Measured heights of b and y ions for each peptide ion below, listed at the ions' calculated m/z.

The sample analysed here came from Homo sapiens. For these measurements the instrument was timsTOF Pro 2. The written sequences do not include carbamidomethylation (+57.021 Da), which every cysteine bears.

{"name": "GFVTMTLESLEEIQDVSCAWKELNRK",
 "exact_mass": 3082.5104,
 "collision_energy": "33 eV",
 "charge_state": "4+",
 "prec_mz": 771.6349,
 "mz": [405.213, 536.254, 637.301, 646.332, 695.867, 750.385, 753.380, 787.478, 817.409, 873.951, 879.428, 938.473, 966.460, 1002.994, 1044.595, 1059.536, 1103.052, 1167.573, 1204.625, 1208.587, 1224.115, 1274.639, 1340.159, 1390.683, 1391.159],
 "intensity": [60.25, 50.98, 21.85, 90.09, 81.45, 100.00, 98.68, 70.21, 86.08, 86.77, 65.58, 55.62, 56.93, 47.02, 60.25, 68.21, 58.30, 23.84, 23.18, 33.76, 58.94, 50.34, 66.89, 41.06, 44.36],
 "annotation": ["b4", "b5", "b6", "y10++", "y11++", "b7", "y12++", "y6", "y13++", "y14++", "b8", "y15++", "b9", "y16++", "y8", "y17++", "y18++", "y19++", "y9", "b11", "y20++", "y21++", "y22++", "y23++", "b24++"]}

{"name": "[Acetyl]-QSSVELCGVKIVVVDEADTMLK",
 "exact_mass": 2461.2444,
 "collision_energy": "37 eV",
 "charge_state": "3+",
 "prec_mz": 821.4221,
 "mz": [444.209, 573.251, 607.312, 610.316, 686.336, 808.950, 888.965, 945.507, 1010.029, 1059.563, 1103.079, 1130.551, 1158.577, 1219.624],
 "intensity": [60.16, 100.00, 48.56, 73.93, 25.37, 6.52, 46.39, 71.00, 57.96, 63.04, 67.38, 22.46, 61.57, 60.16],
 "annotation": ["b4", "b5", "y5", "y11++", "b6", "y15++", "y16++", "y17++", "y18++", "y19++", "y20++", "b10", "b21++", "y11"]}

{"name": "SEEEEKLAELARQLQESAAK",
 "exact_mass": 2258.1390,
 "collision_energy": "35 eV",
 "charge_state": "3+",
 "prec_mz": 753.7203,
 "mz": [376.219, 475.167, 551.304, 607.846, 693.349, 707.886, 732.305, 764.428, 813.920, 828.476, 845.389, 877.950, 942.471, 957.518, 985.987, 1045.468, 1057.024, 1101.601, 1158.552],
 "intensity": [52.20, 100.00, 38.65, 42.50, 46.85, 59.42, 27.54, 48.32, 34.79, 42.50, 39.62, 40.58, 39.62, 53.61, 61.82, 26.56, 33.33, 32.86, 20.29],
 "annotation": ["y4", "b4", "y10++", "y11++", "b12++", "y13++", "b6", "y14++", "b14++", "y15++", "b7", "b15++", "b16++", "y17++", "b17++", "b9", "b19++", "y10", "b10"]}

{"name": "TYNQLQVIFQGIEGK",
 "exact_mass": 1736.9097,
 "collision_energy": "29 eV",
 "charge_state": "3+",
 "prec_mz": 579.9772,
 "mz": [503.282, 507.220, 620.304, 748.362, 778.409, 891.493, 990.562],
 "intensity": [61.53, 73.53, 40.17, 100.00, 82.04, 45.31, 26.51],
 "annotation": ["y5", "b4", "b5", "b6", "y7", "y8", "y9"]}

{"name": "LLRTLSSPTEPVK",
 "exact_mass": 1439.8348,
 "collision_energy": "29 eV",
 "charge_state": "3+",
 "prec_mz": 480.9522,
 "mz": [246.181, 335.692, 343.234, 379.208, 472.277, 484.324, 573.324, 597.408, 607.841, 664.383, 670.377, 684.440, 757.409, 771.472, 844.441, 868.525, 969.573, 1098.615],
 "intensity": [38.87, 88.13, 100.00, 46.92, 36.01, 82.96, 23.22, 59.23, 64.45, 27.03, 83.40, 41.70, 45.02, 65.38, 39.33, 41.24, 27.95, 40.28],
 "annotation": ["y2", "y6++", "y3", "y7++", "y4", "b4", "y5", "b5", "y11++", "y12++", "y6", "b6", "y7", "b7", "y8", "b8", "b9", "b10"]}

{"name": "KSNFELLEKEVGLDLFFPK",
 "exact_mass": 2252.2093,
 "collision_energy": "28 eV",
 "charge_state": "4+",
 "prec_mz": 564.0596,
 "mz": [244.166, 391.234, 477.246, 538.302, 606.288, 651.386, 659.356, 687.867, 711.387, 719.372, 766.413, 801.922, 824.471, 832.456, 961.499],
 "intensity": [99.32, 71.53, 62.50, 95.85, 52.78, 85.40, 61.82, 100.00, 65.28, 51.37, 60.40, 63.18, 45.83, 49.32, 94.43],
 "annotation": ["y2", "y3", "b4", "y4", "b5", "y5", "b11++", "b12++", "y12++", "b6", "y6", "b14++", "y14++", "b7", "b8"]}

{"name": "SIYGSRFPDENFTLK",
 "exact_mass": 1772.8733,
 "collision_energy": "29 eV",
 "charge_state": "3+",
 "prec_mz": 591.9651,
 "mz": [260.197, 361.245, 482.243, 622.356, 664.341, 677.344, 705.854, 751.398, 787.386, 866.425, 963.478, 1110.547],
 "intensity": [8.67, 10.88, 1.70, 15.65, 20.41, 19.56, 42.85, 13.44, 100.00, 13.10, 11.74, 10.21],
 "annotation": ["y2", "y3", "y8++", "y5", "b6", "y11++", "y12++", "y6", "y13++", "y7", "y8", "y9"]}

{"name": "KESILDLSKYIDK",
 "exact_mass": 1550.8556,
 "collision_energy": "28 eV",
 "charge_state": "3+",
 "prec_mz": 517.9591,
 "mz": [262.140, 286.176, 333.695, 345.177, 375.224, 377.211, 433.753, 458.261, 491.266, 538.287, 547.808, 571.345, 589.327, 647.866, 666.382, 686.372, 703.382, 712.388, 753.414, 799.456, 866.498, 886.488, 981.525, 1014.583, 1094.609],
 "intensity": [36.47, 28.25, 37.65, 24.71, 29.71, 20.59, 60.01, 63.53, 30.59, 37.65, 39.11, 24.12, 44.70, 12.06, 57.67, 49.41, 74.71, 66.46, 100.00, 16.76, 9.41, 27.93, 17.94, 25.88, 15.59],
 "annotation": ["y2", "b5++", "y5++", "b3", "y3", "y6++", "y7++", "b4", "y8++", "y4", "y9++", "b5", "b10++", "y11++", "y5", "b6", "b12++", "y12++", "y6", "b7", "y7", "b8", "y8", "b9", "y9"]}

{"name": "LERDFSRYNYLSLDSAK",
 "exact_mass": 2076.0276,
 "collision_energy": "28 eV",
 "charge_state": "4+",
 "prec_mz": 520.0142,
 "mz": [420.209, 514.262, 533.293, 534.267, 587.293, 591.289, 620.325, 672.820, 729.362, 733.409, 772.878],
 "intensity": [28.49, 16.58, 28.25, 42.24, 32.64, 100.00, 42.99, 31.62, 23.32, 15.54, 40.16],
 "annotation": ["y4", "b4", "y5", "b8++", "y10++", "b9++", "y6", "b10++", "b11++", "y7", "b12++"]}

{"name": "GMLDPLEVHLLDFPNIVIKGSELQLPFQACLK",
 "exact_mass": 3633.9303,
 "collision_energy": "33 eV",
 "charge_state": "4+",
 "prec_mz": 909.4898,
 "mz": [260.197, 302.153, 417.180, 420.228, 432.226, 491.265, 514.233, 552.797, 609.339, 619.323, 756.360, 766.392, 863.444, 902.969, 916.011, 976.528, 992.487, 1078.101, 1151.635, 1209.641, 1330.212, 1333.682, 1480.750],
 "intensity": [12.65, 31.62, 50.00, 41.94, 100.00, 41.38, 68.41, 91.36, 77.59, 31.03, 27.59, 29.32, 67.82, 34.47, 58.64, 36.21, 50.59, 33.91, 54.59, 28.74, 48.27, 17.81, 5.17],
 "annotation": ["y2", "b3", "b4", "y3", "y7++", "y4", "b5", "y9++", "y10++", "y5", "b7", "y6", "y7", "b16++", "y16++", "y8", "b9", "y19++", "y20++", "b22++", "b24++", "b12", "b13"]}

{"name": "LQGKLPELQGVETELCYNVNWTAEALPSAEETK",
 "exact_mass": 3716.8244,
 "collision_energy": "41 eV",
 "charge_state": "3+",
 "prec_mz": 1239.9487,
 "mz": [761.368, 874.452, 879.530, 945.489, 961.960, 1074.531, 1236.615, 1479.239],
 "intensity": [92.09, 100.00, 40.60, 80.18, 81.20, 8.91, 93.07, 85.16],
 "annotation": ["y7", "y8", "b8", "y9", "y17++", "y10", "b21++", "b26++"]}

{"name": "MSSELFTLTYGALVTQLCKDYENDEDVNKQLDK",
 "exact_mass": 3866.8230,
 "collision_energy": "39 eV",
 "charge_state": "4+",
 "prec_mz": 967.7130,
 "mz": [435.154, 548.238, 695.307, 745.420, 796.355, 1127.518, 1227.576],
 "intensity": [70.21, 70.21, 48.10, 48.85, 51.90, 47.34, 100.00],
 "annotation": ["b4", "b5", "b6", "y6", "b7", "y18++", "y20++"]}

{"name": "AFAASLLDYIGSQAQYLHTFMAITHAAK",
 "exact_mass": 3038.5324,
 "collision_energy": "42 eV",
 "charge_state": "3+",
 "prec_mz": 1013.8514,
 "mz": [219.113, 290.150, 361.187, 448.219, 527.294, 561.303, 614.319, 640.378, 674.387, 789.414, 952.477, 959.486, 987.996, 989.524, 1044.538, 1065.562, 1126.070, 1183.583, 1240.126, 1296.668, 1340.184, 1375.702, 1376.184, 1503.778],
 "intensity": [63.23, 64.50, 82.57, 50.34, 37.43, 67.72, 90.97, 46.46, 47.75, 28.39, 51.61, 60.64, 83.89, 48.39, 71.63, 38.06, 51.61, 34.20, 100.00, 49.68, 50.34, 61.91, 51.61, 15.48],
 "annotation": ["b2", "b3", "b4", "b5", "y5", "b6", "y11++", "y6", "b7", "b8", "b9", "y17++", "y18++", "y9", "y19++", "b10", "y20++", "y21++", "y22++", "y23++", "y24++", "y25++", "b25++", "y13"]}